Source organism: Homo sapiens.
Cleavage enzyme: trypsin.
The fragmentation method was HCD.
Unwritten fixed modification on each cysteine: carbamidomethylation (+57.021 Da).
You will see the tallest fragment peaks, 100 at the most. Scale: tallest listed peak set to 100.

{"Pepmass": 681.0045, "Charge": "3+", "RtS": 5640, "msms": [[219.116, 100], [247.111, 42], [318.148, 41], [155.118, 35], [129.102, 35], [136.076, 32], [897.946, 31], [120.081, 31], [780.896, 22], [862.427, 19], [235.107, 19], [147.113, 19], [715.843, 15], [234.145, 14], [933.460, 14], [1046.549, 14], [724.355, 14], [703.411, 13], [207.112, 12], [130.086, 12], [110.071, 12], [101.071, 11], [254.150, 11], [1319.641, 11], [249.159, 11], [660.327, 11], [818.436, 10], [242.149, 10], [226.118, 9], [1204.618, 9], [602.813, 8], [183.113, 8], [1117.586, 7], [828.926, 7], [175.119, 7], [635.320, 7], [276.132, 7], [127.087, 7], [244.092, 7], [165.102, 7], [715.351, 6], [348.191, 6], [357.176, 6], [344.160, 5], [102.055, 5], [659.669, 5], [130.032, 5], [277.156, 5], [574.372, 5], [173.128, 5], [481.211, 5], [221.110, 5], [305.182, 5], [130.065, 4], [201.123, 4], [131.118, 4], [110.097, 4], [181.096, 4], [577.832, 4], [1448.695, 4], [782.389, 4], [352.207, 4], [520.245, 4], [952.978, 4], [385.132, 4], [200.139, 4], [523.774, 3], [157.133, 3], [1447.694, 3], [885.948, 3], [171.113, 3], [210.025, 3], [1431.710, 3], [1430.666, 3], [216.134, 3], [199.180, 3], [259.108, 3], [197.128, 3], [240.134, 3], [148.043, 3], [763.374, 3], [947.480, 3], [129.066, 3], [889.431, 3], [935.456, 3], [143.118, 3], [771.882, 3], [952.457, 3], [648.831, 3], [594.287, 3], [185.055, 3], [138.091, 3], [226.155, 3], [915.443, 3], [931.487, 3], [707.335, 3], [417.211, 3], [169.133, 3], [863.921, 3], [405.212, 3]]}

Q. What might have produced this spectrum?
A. M(+15.99)VAYLQDSALDDERLASK (confidence 0.99)

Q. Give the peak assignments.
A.
y1	147.11
y2	234.15
y3	305.18
y5	574.37
y6	703.41
y6^2	352.21
y7	818.44
y8	933.46
y9	1046.55
y9^2	523.77
y10	1117.59
y11	1204.62
y11^2	602.81
y12	1319.64
y12^2	660.33
y13	1447.69
y13^2	724.36
y14^2	780.90
y15^2	862.43
y16^2	897.95
y17^2	947.48
b2	247.11
b3	318.15
b4	481.21
y1-H2O	129.10
y1-NH3	130.09
y2-H2O	216.13
y4-NH3^2	201.12
y8-H2O	915.44
y13-NH3	1430.67
y13-H2O^2	715.35
y13-NH3^2	715.84
y14-H2O^2	771.88
y16-NH3^2	889.43
b2-CH4SO	183.11
b3-CH4SO	254.15
b4-CH4SO	417.21
a2	219.12
parent-CH4SO^3	659.67
int VA-CO	143.12
int VA	171.11
int AY-CO	207.11
int AY	235.11
int LQ	242.15
int QD	244.09
int YL-CO	249.16
int YL	277.16
int AYL	348.19
int LQD	357.18
int YLQ	405.21
immonium Q	101.07
immonium E	102.06
immonium Y	136.08
y13 isotope	1448.70

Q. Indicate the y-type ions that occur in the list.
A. y1, y2, y3, y5, y6, y7, y8, y9, y10, y11, y12, y13, y14, y15, y16 and y17.

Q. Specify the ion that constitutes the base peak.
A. m/z 219.116 is due to a2, that is, the first 2 residues (MV), charge 1+, minus CO.

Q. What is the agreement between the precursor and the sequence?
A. theoretical_mz=681.0017; error=+4.1 ppm.